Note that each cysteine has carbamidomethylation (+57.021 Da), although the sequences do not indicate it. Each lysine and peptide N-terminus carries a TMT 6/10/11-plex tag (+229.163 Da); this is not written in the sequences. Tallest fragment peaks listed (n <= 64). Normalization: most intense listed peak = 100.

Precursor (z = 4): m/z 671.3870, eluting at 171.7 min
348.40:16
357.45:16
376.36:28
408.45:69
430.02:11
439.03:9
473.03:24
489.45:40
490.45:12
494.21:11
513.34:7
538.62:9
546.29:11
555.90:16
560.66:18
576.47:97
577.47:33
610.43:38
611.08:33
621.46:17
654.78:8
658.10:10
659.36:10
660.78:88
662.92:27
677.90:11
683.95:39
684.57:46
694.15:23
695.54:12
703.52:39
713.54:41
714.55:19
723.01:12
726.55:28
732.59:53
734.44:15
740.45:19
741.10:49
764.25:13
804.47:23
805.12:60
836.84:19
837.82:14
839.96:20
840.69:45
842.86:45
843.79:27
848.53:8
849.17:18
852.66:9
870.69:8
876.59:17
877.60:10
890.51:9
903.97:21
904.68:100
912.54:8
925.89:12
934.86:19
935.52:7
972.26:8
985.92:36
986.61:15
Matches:
#1 IKDEFQFLQAQYHSLK	99%
PTMs: only the fixed ones
Matched intensity: 43%
Source protein: Transducin-like enhancer protein 3 (TLE3, Q04726)
Position in protein: 29-44
Measured neutral mass: 2681.519 Da
Residues whose order the peaks leave open: I1-D3, F5-Q6
Labelled peaks:
  376.36 y1
  489.45 y2
  576.47 y3
  713.54 y4
  357.45 y4^2
  876.59 y5
  439.03 y5^2
  538.62 y7^2
  732.59 y10^2
  934.86 y13^2
  408.45 b3^2
  473.03 b4^2
  610.43 b6^2
  683.95 b7^2
  740.45 b8^2
  804.47 b9^2
  839.96 b10^2
  985.92 b12^2
  695.54 y4-H2O
  986.61 y6-H2O
  490.45 y2+i
  577.47 y3+i
  714.55 y4+i
  877.60 y5+i

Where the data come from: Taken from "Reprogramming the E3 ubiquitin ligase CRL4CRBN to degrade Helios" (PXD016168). Species sampled: Homo sapiens. Conditions of this sample: run type: fraction series; strain: Jurkat; material: cells; health: T-cell acute lymphoblastic leukemia cell line; time: 4 hours; tmt channels: vehicle (DMSO) x3, ALV1 1 µM, ALV2 1 µM; fraction: 24. The sample was digested using trypsin. Mass spectrometer Orbitrap Fusion Lumos, fragmentation CID. MS2 resolution: low (0.5 m/z tolerance).